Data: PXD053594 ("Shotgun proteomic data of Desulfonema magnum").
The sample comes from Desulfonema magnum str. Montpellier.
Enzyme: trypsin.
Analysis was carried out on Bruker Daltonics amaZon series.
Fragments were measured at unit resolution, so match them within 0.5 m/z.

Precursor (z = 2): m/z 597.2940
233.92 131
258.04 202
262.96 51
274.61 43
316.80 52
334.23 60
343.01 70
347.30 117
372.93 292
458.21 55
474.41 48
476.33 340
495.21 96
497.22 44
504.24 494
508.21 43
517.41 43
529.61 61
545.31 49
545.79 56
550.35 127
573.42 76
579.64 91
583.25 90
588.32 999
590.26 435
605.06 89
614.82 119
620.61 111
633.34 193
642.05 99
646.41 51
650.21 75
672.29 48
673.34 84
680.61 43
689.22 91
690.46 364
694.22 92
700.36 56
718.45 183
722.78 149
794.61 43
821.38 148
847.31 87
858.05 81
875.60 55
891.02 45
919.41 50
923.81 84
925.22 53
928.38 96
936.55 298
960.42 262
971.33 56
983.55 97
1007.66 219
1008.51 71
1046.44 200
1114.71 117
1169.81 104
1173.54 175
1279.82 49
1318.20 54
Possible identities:
  DAADMTLEISK [0.99]
Modified residues: none
Calculated monoisotopic mass: 1192.5646 Da
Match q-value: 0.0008
Source protein: DUF8180 domain-containing protein (dnm_082040, A0A975GSK5)
Stretches of unproven order: D1-A2, S10-K11
Ion assignments:
347.30  y3
476.33  y4
690.46  y6
821.38  y7
936.55  y8
1007.66  y9
258.04  b3
504.24  b5
605.06  b6
718.45  b7
847.31  b8
960.42  b9
458.21  y4-H2O
673.34  y6-NH3
919.41  y8-NH3
700.36  b7-H2O
588.32  p-H2O++
1008.51  y9 isotope